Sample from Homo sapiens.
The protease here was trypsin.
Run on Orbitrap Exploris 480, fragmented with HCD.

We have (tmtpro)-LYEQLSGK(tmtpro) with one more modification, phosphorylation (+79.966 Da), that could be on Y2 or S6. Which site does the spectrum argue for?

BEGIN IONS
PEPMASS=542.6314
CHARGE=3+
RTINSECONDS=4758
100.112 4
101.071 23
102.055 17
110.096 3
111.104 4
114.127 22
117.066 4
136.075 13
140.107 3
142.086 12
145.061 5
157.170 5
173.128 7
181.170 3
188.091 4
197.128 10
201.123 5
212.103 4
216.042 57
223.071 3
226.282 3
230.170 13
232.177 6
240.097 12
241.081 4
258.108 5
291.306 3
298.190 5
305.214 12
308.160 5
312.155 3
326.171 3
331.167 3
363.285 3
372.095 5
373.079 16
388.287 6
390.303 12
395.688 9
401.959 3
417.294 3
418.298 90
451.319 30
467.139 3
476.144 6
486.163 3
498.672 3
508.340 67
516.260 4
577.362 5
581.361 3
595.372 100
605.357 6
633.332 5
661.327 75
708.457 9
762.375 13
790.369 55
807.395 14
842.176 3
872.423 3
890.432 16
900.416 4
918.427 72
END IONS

y3 at 595.372, b2 at 661.327 and b4 at 918.427 can be explained by Y2 but not by S6. The modification is located at Y2, i.e. (tmtpro)-LY(ph)EQLSGK(tmtpro).

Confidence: very high
Marked peaks: 101.071 -> Q immonium; 102.055 -> E immonium; 117.066 -> internal-SG-CO; 136.075 -> Y immonium; 145.061 -> internal-SG; 173.128 -> internal-LS-CO; 201.123 -> internal-LS; 216.042 -> Y(ph) immonium; 240.097 -> internal-EQ-H2O; 258.108 -> internal-EQ; 298.190 -> y3++; 305.214 -> intact tag; 373.079 -> internal-Y(ph)E; 390.303 -> a1; 418.298 -> b1; 451.319 -> y1; 508.340 -> y2; 577.362 -> y3-H2O; 595.372 -> y3; 633.332 -> a2; 661.327 -> b2; 708.457 -> y4; 762.375 -> a3; 790.369 -> b3; 890.432 -> a4; 900.416 -> b4-H2O; 918.427 -> b4